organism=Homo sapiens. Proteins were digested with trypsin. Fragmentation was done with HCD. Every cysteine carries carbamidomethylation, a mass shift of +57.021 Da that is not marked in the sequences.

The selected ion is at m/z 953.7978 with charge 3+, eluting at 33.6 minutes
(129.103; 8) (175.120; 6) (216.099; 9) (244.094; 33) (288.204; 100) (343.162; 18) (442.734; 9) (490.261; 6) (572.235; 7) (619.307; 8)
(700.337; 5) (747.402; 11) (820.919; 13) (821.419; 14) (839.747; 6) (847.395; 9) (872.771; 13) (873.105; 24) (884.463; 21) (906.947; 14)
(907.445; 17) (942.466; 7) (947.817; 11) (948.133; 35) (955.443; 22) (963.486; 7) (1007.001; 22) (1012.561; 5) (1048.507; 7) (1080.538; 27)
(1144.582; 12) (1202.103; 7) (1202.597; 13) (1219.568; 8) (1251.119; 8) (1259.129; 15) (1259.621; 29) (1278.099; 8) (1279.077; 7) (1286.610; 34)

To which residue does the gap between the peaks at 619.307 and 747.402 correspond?
Taking the difference yields 128.095, in agreement with lysine (K), residue mass 128.095.

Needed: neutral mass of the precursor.
2858.372 Da, found by subtracting 1.00728 from the m/z and multiplying the difference by 3.

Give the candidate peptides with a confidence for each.
NEVNDKFSIGDLQEEEKHKESDLR
Confidence: 99%

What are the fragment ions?
175.12 [y1], 288.20 [y2], 490.26 [y4], 619.31 [y5], 747.40 [y6], 884.46 [y7], 442.73 [y7²⁺], 1012.56 [y8], 820.92 [y13²⁺], 906.95 [y15²⁺], 963.49 [y16²⁺], 1007.00 [y17²⁺], 1080.54 [y18²⁺], 1144.58 [y19²⁺], 1202.10 [y20²⁺], 1259.13 [y21²⁺], 839.75 [y21³⁺], 872.77 [y22³⁺], 244.09 [b2], 343.16 [b3], 572.24 [b5], 700.34 [b6], 847.40 [b7], 1219.57 [b11], 1286.61 [b22²⁺], 1278.10 [b22-NH3²⁺], 216.10 [a2], 948.13 [precursor-NH3³⁺], 821.42 [y13²⁺ isotope], 873.11 [y22³⁺ isotope], 907.45 [y15²⁺ isotope], 1202.60 [y20²⁺ isotope], 1259.62 [y21²⁺ isotope]